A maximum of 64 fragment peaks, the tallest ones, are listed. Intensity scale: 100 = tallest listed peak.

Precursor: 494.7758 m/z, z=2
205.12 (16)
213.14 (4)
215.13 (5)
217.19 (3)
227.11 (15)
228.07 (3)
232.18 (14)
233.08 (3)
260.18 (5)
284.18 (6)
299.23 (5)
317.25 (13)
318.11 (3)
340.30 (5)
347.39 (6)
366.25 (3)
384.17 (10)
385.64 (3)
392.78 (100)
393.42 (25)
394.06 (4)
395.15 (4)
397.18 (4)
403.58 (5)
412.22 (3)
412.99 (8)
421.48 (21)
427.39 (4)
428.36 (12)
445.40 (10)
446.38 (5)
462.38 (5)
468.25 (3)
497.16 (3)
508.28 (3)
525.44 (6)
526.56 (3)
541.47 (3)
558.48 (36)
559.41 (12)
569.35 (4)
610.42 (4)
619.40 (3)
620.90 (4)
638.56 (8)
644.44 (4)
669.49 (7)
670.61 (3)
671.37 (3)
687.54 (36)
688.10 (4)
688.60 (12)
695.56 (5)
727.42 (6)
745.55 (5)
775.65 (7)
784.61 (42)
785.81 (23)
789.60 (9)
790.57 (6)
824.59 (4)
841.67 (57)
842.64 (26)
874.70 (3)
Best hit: FGPELQGIK
How sure: almost certain
Other contenders: none close
Modified residues: none | Formula: C46H73N11O13 | Theoretical neutral mass: 987.5389 Da | Mass error: -1.9 ppm | Bonds covered: 7 of 8 | Measured neutral mass: 987.537 Da | Order not fixed by the main ion series: I8-K9
Annotation: b2 (205.12); y2 (260.18); b3-H2O (284.18); y3 (317.25); y7++ (392.78); y8++ (421.48); y4-NH3 (428.36); y4 (445.40); y5-NH3 (541.47); y5 (558.48); y5 iso1 (559.41); y6-H2O (669.49); y6 (687.54); y7 (784.61); y8 (841.67)

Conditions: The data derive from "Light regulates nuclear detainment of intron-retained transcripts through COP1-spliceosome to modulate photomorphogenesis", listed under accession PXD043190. Source organism: Arabidopsis thaliana. Conditions of this sample: genotype: DCS4 overexpression (Flag tag); treatment: immunoprecipitation bait DCS4 (Flag tag). Proteins were subjected to digestion with trypsin. MS instrument: Orbitrap Fusion | fragmentation: HCD. Fragments were measured at unit resolution, so match them within 0.5 m/z.